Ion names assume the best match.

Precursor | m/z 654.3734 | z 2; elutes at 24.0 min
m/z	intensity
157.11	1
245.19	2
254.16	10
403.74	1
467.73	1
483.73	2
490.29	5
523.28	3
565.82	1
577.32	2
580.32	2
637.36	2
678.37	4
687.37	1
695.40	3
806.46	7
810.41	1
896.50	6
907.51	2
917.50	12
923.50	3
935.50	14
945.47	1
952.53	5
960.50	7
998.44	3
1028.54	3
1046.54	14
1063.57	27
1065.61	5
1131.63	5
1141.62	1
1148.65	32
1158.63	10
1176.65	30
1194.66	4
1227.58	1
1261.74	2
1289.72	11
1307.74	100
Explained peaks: y2 (245.19), b2 (254.16), b4 (490.29), b5 (577.32), b6 (678.37), b7 (806.46), b7^2 (403.74), b8 (935.50), b9 (1063.57), b10 (1176.65), b8-H2O (917.50), b9-NH3 (1046.54), b9-H2O^2 (523.28), b10-H2O (1158.63), b10-NH3^2 (580.32), a8 (907.51), a10 (1148.65), prec (1307.74)
Candidate: RPHVSTKEQIL (0.99)
PTMs: none
Formula: C57H98N18O17
Theoretical neutral mass: 1306.7357 Da
Error: -2.7 ppm
Bond coverage: 8 of 10
Protein: Zinc finger and SCAN domain-containing protein 9 (ZSCAN9, O15535)
Position in protein: 82-92

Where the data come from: Sample species: Homo sapiens. Recorded for this sample: strain: C1R.B*07:02; material: B-lymphoblastoid cells; genotype: transfected with HLA-B*07:02; treatment: uninfected; extract: HLA class I peptides immunopurified with W6/32 antibody; fraction: pool 4. Protease: none. MS instrument: Q Exactive.